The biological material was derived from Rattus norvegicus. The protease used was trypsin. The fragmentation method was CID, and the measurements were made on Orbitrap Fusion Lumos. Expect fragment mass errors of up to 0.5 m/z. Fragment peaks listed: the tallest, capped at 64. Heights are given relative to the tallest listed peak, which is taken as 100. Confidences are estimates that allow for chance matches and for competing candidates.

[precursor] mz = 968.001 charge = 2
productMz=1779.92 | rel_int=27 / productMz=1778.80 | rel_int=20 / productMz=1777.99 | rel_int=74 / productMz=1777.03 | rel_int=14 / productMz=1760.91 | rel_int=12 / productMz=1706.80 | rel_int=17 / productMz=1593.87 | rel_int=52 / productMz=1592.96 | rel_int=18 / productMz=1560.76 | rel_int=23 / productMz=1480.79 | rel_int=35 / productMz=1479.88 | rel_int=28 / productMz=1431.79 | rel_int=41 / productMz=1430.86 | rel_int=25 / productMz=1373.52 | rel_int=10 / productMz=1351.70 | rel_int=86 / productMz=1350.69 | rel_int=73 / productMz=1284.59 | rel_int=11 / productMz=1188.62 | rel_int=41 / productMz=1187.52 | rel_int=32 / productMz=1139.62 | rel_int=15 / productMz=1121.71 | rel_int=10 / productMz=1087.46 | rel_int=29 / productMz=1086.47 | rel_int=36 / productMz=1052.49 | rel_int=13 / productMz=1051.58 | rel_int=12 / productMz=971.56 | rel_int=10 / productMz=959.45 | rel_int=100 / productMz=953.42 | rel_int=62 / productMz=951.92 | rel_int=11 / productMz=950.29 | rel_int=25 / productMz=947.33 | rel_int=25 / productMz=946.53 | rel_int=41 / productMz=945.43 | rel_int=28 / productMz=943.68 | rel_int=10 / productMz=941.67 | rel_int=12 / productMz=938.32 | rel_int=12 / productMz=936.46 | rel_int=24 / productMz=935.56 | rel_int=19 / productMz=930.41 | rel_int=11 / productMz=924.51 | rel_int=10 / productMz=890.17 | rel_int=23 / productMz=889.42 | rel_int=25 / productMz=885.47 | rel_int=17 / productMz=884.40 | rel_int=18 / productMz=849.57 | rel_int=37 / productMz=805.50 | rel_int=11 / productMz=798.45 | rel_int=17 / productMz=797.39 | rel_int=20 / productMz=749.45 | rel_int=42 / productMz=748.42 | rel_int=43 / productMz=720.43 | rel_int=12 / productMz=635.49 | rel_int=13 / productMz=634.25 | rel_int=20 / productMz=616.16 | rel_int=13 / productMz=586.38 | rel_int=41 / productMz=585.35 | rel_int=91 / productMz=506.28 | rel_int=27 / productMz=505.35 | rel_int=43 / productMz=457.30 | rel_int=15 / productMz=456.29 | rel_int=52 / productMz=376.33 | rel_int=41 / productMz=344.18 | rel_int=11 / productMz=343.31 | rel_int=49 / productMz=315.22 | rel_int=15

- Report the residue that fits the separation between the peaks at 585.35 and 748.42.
  They sit 163.07 apart, and that matches tyrosine (Y) (residue mass 163.06).

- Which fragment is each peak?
  376.33 is y_1 +K[TMT6plex] | 505.35 is y_2 +E | 634.25 is y_3 +E | 797.39 is y_4 +Y | 884.40 is y_5 +S | 971.56 is y_6 +S | 1086.47 is y_7 +D | 1187.52 is y_8 +T | 1350.69 is y_9 +Y | 1479.88 is y_10 +E | 1592.96 is y_11 +L | 343.31 is b_1 +[TMT6plex]-L | 456.29 is b_2 +L | 585.35 is b_3 +E | 748.42 is b_4 +Y | 849.57 is b_5 +T | 1051.58 is b_7 +DS | 1430.86 is b_10 +SYE | 946.53 is b_6-H2O | 315.22 is a_1 | 720.43 is a_4 | 959.45 is prec-H2O²⁺ | 457.30 is b_2+i | 586.38 is b_3+i | 1087.46 is y_7+i

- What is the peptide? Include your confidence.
  [TMT6plex]-LLEYTDSSYEEK[TMT6plex]
Probability: 0.99

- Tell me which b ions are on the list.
  b1, b2, b3, b4, b5, b7 and b10.